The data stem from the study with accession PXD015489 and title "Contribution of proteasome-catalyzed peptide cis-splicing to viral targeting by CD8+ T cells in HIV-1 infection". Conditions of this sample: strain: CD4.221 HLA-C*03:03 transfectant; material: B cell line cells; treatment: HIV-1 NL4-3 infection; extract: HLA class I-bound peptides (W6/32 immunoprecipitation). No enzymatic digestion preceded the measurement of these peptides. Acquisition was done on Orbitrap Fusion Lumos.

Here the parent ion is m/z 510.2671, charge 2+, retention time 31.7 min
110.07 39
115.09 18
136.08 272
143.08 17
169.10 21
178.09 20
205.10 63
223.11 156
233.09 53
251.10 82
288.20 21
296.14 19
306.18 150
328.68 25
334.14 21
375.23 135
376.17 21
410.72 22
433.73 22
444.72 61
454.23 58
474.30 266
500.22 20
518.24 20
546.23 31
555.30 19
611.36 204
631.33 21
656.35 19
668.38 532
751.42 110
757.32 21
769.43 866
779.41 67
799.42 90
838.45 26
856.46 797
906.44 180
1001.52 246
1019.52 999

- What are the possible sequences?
  YSTGHVSRL [99%]

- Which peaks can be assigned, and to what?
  {"imm. H": 110.07, "imm. Y": 136.08, "a2+": 223.11, "b2-H2O+": 233.09, "b2+": 251.10, "y2+": 288.20, "TGH internal": 296.14, "y5++": 306.18, "b3-H2O+": 334.14, "y3+": 375.23, "b8++": 444.72, "y4+": 474.30, "a5+": 518.24, "b5+": 546.23, "y5+": 611.36, "y6+": 668.38, "y7-H2O+": 751.42, "y7+": 769.43, "y8-H2O+": 838.45, "y8+": 856.46, "precursor+": 1019.52}